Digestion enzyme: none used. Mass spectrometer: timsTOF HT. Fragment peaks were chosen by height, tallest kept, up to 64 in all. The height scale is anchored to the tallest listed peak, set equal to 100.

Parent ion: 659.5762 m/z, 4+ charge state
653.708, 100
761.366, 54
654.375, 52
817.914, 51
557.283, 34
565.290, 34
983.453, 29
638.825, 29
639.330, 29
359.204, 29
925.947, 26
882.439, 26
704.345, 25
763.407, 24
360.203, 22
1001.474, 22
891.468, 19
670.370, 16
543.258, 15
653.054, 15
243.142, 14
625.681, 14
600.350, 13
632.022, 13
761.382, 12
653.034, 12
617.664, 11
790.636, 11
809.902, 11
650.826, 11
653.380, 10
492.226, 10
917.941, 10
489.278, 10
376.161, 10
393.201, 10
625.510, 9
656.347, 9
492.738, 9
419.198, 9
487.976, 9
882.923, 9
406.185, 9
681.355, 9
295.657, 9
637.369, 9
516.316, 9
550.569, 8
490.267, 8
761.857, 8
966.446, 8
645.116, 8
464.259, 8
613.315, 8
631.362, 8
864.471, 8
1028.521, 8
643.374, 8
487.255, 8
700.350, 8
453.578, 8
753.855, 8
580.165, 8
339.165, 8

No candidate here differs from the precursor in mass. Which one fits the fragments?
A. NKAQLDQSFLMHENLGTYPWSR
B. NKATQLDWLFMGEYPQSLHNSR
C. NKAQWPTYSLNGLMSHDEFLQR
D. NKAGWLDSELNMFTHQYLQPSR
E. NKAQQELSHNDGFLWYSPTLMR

D, which is NKAGWLDSELNMFTHQYLQPSR. Matched b and y ions: 3 for A, 1 for B, 1 for C, 20 for D and 2 for E.

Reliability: almost certain
Marked peaks:
761.366 y12++
817.914 y13++
557.283 b5
565.290 y9++
983.453 y16++
638.825 y10++
639.330 y10++ 13C
359.204 y3
925.947 y15++
882.439 y14++
704.345 y11++
763.407 y6
1001.474 b9
891.468 y7
670.370 b6
243.142 b2
600.350 y5
492.226 b9-H2O++
393.201 b7++
1028.521 y8
487.255 y4
753.855 b13++